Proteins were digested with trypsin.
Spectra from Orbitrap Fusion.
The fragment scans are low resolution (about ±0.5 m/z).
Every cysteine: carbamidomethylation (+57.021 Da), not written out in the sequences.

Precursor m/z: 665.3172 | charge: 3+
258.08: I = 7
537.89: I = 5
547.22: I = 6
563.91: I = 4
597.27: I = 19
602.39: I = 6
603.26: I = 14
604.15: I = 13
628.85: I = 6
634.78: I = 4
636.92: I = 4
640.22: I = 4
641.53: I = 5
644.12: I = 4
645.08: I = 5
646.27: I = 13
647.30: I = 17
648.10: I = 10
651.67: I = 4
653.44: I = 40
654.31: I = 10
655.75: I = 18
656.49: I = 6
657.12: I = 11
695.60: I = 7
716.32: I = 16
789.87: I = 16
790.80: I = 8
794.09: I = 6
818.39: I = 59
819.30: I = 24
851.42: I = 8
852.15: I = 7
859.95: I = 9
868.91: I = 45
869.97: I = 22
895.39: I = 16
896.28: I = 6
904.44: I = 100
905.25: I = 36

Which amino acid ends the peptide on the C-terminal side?
K = lysine.

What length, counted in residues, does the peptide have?
It contains 18 residues.

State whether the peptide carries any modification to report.
None.

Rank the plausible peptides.
GEATGFVEEQKDVVDDQK (0.99)

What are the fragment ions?
y9++ 537.89
y10++ 602.39
b12++ 646.27
y12++ 716.32
y13++ 789.87
y7 818.39
y7 iso1 819.30
b16-H2O++ 851.42
y15++ 868.91
y16-H2O++ 895.39
y16++ 904.44